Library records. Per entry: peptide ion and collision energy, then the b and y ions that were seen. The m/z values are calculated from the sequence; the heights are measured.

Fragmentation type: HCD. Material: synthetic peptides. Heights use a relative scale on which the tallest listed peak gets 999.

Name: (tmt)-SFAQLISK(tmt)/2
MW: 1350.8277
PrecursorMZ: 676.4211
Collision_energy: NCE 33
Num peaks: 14
317.202 589 b1
376.276 440 y1
463.308 999 y2
464.271 430 b2
535.308 490 b3
576.392 779 y3
663.366 929 b4
689.476 599 y4
776.450 679 b5
817.534 350 y5
888.572 390 y6
889.534 629 b6
976.567 130 b7
1035.640 200 y7

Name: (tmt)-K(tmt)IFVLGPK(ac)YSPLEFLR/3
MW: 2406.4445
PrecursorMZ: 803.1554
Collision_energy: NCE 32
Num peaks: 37
175.119 110 y1
288.203 30 y2
294.218 70 b1(2+)
350.760 130 b2(2+)
387.729 30 y6(2+)
424.294 649 b3(2+)
435.271 140 y3
473.828 999 b4(2+)
530.370 999 b5(2+)
558.881 839 b6(2+)
564.314 40 y4
587.428 70 b1
597.830 20 y9(2+)
607.407 20 b7(2+)
646.356 519 y10(2+)
674.867 200 y11(2+)
677.398 20 y5
692.460 410 b8(2+)
700.512 60 b2
731.409 60 y12(2+)
773.992 160 b9(2+)
774.451 350 y6
817.508 210 b10(2+)
847.581 140 b3
861.483 360 y7
922.576 20 b12(2+)
946.649 210 b4
987.097 50 b13(2+)
1024.546 380 y8
1059.733 270 b5
1116.755 200 b6
1194.652 90 y9
1291.704 220 y10
1348.726 350 y11
1383.913 10 b8
1461.810 100 y12
1560.878 30 y13

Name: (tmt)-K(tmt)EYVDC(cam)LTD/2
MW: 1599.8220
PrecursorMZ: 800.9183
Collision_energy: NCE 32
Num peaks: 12
235.092 90 y2
489.805 110 b4(2+)
547.318 999 b5(2+)
587.428 40 b1
627.334 779 b6(2+)
683.876 340 b7(2+)
716.471 50 b2
734.400 160 b8(2+)
879.534 50 b3
978.602 40 b4
1093.629 90 b5
1253.660 30 b6

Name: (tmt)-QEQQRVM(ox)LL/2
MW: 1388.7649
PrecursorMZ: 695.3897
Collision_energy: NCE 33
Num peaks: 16
132.102 30 y1
245.186 400 y2
358.229 979 b1
392.221 270 y3
450.248 969 b5(2+)
487.271 999 b2
499.783 450 b6(2+)
573.300 889 b7(2+)
615.330 629 b3
629.842 949 b8(2+)
647.391 170 y5
743.389 290 b4
775.449 120 y6
899.490 60 b5
903.508 320 y7
1032.551 330 y8

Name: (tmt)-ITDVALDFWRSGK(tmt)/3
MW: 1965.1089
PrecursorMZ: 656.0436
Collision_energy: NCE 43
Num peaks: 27
338.719 70 y4(2+)
343.254 480 b1
376.276 150 y1
431.758 60 y5(2+)
433.297 270 y2
444.302 120 b2
505.293 999 y6(2+)
520.329 639 y3
559.329 809 b3
562.806 40 y7(2+)
619.348 20 y8(2+)
654.867 50 y9(2+)
658.397 310 b4
676.430 20 y4
704.401 180 y10(2+)
723.901 20 b10(2+)
729.434 350 b5
761.914 40 y11(2+)
812.438 130 y12(2+)
842.518 60 b6
862.510 10 y5
957.545 310 b7
1009.578 40 y6
1104.614 40 b8
1124.605 30 y7
1237.689 20 y8
1308.726 30 y9

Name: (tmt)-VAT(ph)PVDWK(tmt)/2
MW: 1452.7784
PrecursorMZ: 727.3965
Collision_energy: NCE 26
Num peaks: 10
329.239 130 b1
376.276 70 y1
400.276 110 b2
562.355 500 y2
581.290 210 b3
677.382 70 y3
777.411 40 b5
873.503 999 y5
892.438 190 b6
1125.554 20 y7

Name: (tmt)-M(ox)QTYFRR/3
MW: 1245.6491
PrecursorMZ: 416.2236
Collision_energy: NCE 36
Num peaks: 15
166.114 30 y2(2+)
175.119 999 y1
239.648 90 y3(2+)
321.180 370 y4(2+)
331.220 70 y2
371.703 120 y5(2+)
377.206 140 b1
435.733 390 y6(2+)
478.288 150 y3
505.264 190 b2
606.312 50 b3
641.352 80 y4
742.399 60 y5
769.375 20 b4
870.458 110 y6

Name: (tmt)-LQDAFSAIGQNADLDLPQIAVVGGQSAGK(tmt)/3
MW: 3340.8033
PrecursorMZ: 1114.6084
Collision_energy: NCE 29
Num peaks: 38
343.254 30 b1
376.276 110 y1
433.297 250 y2
466.772 20 y8(2+)
471.313 30 b2
504.334 170 y3
551.825 10 y10(2+)
586.340 80 b3
591.366 250 y4
608.367 100 y11(2+)
657.377 70 b4
719.425 100 y5
720.922 280 y13(2+)
776.446 340 y6
777.464 90 y14(2+)
804.445 180 b5
833.468 999 y7
891.477 140 b6
932.536 629 y8
962.514 320 b7
1031.605 320 y9
1041.573 10 y19(2+)
1075.599 749 b8
1102.642 430 y10
1105.603 50 y20(2+)
1132.620 110 b9
1215.726 140 y11
1260.679 230 b10
1343.784 40 y12
1374.721 100 b11
1440.837 599 y13
1445.759 80 b12
1553.921 50 y14
1560.786 100 b13
1668.948 40 y15
1673.870 80 b14
1788.897 220 b15
1901.981 519 b16

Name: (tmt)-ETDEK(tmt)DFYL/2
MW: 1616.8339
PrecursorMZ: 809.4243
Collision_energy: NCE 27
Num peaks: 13
359.213 90 b1
460.260 40 b2
531.298 60 b5(2+)
575.287 260 b3
579.798 20 y7(2+)
588.811 999 b6(2+)
662.345 300 b7(2+)
704.330 50 b4
743.877 500 b8(2+)
914.518 50 y5
1043.561 180 y6
1158.588 20 y7
1259.636 60 y8

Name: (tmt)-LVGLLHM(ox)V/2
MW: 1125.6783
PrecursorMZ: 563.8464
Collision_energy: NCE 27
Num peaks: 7
265.122 411 y2
402.181 353 y3
431.789 999 b6(2+)
505.307 999 b7(2+)
612.428 235 b4
725.512 529 b5
862.571 176 b6

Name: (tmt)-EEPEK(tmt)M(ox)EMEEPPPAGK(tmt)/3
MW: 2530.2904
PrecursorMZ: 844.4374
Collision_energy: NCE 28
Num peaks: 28
301.197 210 y4(2+)
349.724 490 y5(2+)
359.213 160 b1
376.276 140 y1
398.250 390 y6(2+)
433.297 200 y2
488.255 320 b2
504.334 120 y3
536.308 120 b5(2+)
585.308 20 b3
601.387 649 y4
609.826 10 b6(2+)
674.347 40 b7(2+)
698.440 809 y5
714.351 100 b4
739.867 60 b8(2+)
795.493 999 y6
804.388 130 b9(2+)
868.910 250 b10(2+)
909.481 20 y12(2+)
917.436 90 b11(2+)
924.535 50 y7
1022.528 40 y14(2+)
1053.578 40 y8
1071.609 40 b5
1087.050 10 y15(2+)
1184.618 40 y9
1736.812 50 b10

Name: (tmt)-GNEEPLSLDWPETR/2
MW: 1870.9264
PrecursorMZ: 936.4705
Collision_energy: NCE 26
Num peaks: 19
175.119 50 y1
276.167 160 y2
287.192 20 b1
401.235 20 b2
502.262 80 y4
530.277 100 b3
659.320 220 b4
688.341 999 y5
803.368 20 y6
869.457 40 b6
916.452 10 y7
956.489 30 b7
1003.484 30 y8
1069.573 30 b8
1184.600 669 b9
1213.621 130 y10
1342.664 50 y11
1370.679 60 b10
1596.774 40 b12

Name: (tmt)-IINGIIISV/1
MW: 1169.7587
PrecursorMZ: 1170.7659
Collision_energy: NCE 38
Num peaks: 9
205.118 20 y2
343.254 829 b1
456.338 380 b2
570.381 400 b3
627.403 999 b4
740.487 789 b5
853.571 330 b6
966.655 70 b7
1053.687 20 b8

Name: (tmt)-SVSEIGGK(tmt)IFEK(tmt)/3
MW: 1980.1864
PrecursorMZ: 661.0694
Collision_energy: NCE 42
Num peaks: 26
317.202 999 b1
376.276 759 y1
416.271 395 b2
503.303 270 b3
505.318 291 y2
561.868 52 y5(2+)
590.379 73 y6(2+)
608.869 270 b8(2+)
618.889 198 y7(2+)
632.345 614 b4
652.387 458 y3
665.411 114 b9(2+)
675.431 177 y8(2+)
738.945 62 b10(2+)
739.953 52 y9(2+)
745.429 198 b5
765.471 229 y4
783.469 156 y10(2+)
802.451 104 b6
803.466 114 b11(2+)
833.003 94 y11(2+)
859.472 83 b7
1179.750 21 y6
1216.730 10 b8
1236.772 83 y7
1349.856 10 y8